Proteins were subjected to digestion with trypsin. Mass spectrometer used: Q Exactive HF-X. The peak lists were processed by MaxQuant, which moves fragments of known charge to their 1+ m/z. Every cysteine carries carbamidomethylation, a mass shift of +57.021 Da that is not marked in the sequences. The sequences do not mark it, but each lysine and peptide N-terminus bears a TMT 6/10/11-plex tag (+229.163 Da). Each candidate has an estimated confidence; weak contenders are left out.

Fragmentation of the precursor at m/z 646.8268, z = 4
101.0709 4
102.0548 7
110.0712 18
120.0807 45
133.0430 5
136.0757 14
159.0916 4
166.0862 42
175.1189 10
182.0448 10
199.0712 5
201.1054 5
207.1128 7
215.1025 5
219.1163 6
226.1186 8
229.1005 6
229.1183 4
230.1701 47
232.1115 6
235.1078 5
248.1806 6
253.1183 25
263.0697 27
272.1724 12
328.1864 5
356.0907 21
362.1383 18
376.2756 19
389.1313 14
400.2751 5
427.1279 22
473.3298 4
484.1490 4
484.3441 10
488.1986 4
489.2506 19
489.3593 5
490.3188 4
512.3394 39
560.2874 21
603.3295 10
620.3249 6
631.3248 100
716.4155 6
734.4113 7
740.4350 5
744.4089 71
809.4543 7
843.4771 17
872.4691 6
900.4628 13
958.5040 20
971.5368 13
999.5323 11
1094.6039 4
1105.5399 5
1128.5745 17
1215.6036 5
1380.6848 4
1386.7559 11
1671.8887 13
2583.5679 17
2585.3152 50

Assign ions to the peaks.
y1 (166.0862); y2 (253.1183); y10 (1380.6848); b3 (489.2506); b4 (560.2874); b5 (631.3248); b6 (744.4089); b7 (843.4771); b8 (958.5040); b9 (1105.5399); y2-H2O (235.1078); a5 (603.3295); a6 (716.4155); int. IVD (328.1864); int. VDM[+15.9949] (362.1383); int. PMC (389.1313); int. PMCV (488.1986); int. PGK (512.3394); int. PGKPM (740.4350); int. PGKPMC (900.4628); E immonium (102.0548); F immonium (120.0807); C(cam) immonium (133.0430); intact tag (230.1701)

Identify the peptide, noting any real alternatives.
SGDAAIVDM[+15.9949]VPGKPMCVESF [95%]